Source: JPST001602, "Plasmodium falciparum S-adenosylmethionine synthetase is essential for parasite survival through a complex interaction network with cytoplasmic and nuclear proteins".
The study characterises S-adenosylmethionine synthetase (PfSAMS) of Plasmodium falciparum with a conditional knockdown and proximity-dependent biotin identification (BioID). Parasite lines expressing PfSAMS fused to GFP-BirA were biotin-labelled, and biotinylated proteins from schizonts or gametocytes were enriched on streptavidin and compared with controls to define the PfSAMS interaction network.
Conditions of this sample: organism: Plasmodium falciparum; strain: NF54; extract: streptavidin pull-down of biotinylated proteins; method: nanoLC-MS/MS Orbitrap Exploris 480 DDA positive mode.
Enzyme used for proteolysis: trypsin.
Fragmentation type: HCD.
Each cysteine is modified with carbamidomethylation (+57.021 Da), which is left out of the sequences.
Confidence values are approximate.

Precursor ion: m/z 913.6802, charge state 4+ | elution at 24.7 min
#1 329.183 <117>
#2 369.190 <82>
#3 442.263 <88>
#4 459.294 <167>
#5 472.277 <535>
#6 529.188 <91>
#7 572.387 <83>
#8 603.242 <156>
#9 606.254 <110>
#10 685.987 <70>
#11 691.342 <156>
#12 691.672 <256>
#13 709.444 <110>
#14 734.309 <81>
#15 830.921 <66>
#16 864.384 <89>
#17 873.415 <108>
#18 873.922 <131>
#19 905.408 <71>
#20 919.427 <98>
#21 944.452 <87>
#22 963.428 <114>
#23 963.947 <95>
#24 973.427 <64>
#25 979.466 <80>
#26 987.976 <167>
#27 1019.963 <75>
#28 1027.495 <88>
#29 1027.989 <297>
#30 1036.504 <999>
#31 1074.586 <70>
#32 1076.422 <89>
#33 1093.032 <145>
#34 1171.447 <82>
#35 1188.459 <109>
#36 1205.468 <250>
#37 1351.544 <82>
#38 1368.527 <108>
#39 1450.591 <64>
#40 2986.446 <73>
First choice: NVDNYQNNNEYVIPSNDDNNQINNHHINVVK [90%]
PTMs: none
Calculated monoisotopic mass: 3650.6734 Da
Error: +5.0 ppm
Share of listed intensity explained: 65%
Bonds covered: 13 of 30
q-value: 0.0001
Order not shown by the fragments: N1-Y5, N16-I22, N23-H25, N28-K31
Assignments:
1036.504	y18++
1027.989	y18-NH3++
691.672	y18+++ iso1
1205.468	b10
987.976	y17++
459.294	y4
691.342	y18+++
1093.032	y19++
709.444	y6
606.254	b5
1188.459	b10-NH3
1368.527	b11
529.188	int(PSNDD)
1076.422	b9
1027.495	y18-H2O++
442.263	y4-NH3
944.452	y16++
572.387	y5
1351.544	b11-NH3
734.309	b6
979.466	y17-NH3++
1074.586	y9
1450.591	b12-NH3